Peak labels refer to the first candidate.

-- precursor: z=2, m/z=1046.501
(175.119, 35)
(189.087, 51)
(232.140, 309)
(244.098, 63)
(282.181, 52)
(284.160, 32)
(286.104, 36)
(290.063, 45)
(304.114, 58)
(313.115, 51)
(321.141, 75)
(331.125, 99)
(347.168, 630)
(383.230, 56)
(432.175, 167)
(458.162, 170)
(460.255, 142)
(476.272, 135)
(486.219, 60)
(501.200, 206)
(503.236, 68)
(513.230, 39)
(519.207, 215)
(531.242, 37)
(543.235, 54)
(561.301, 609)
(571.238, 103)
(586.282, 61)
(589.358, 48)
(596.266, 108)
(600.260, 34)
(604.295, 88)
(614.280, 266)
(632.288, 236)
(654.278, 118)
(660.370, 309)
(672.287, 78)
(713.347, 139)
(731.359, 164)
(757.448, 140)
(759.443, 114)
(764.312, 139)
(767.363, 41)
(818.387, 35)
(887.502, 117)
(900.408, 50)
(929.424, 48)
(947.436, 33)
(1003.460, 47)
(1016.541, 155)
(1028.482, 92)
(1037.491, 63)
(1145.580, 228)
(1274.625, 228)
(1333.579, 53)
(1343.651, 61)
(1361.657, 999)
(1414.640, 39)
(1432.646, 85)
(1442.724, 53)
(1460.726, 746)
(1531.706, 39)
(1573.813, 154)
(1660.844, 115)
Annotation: y1 at 175.119 | b2 at 189.087 | y2 at 232.140 | b3-H2O at 286.104 | b3 at 304.114 | int(SDQ-H2O) at 313.115 | int(SDQ) at 331.125 | y3 at 347.168 | b4 at 432.175 | y4 at 460.255 | int(EEQV) at 486.219 | b5-H2O at 501.200 | b5 at 519.207 | y5 at 561.301 | a6 at 604.295 | b6-H2O at 614.280 | b6 at 632.288 | y6 at 660.370 | b7-H2O at 713.347 | b7 at 731.359 | y7 at 759.443 | b8 at 818.387 | y8 at 887.502 | b9-H2O at 929.424 | b9 at 947.436 | y9 at 1016.541 | p-H2O^2 at 1037.491 | y10 at 1145.580 | y11 at 1274.625 | b12 at 1333.579 | y12-H2O at 1343.651 | y12 at 1361.657 | b13-H2O at 1414.640 | b13 at 1432.646 | y13-H2O at 1442.724 | y13 at 1460.726 | b14 at 1531.706 | y14 at 1573.813 | y15 at 1660.844
Candidates, best first: {"TSDQSIVSEEEQVVTIN[Deamidated]GR": "secure"}
Chemical formula: C85H142N24O37; Cleavages seen: 17 of 18; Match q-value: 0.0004; From protein: Secreted protein (HPBE_LOCUS25638, A0A183GSH0); Taxon: Heligmosomoides polygyrus; Residues whose order the peaks leave open: T1-S2

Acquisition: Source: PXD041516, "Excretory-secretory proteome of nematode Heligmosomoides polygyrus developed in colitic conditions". The specimen is from Heligmosomoides polygyrus bakeri. Conditions of this sample: material: excretory-secretory products; time: L4 stage (6 days post infection). Proteins were proteolysed with trypsin. Acquisition instrument: LTQ Orbitrap Elite.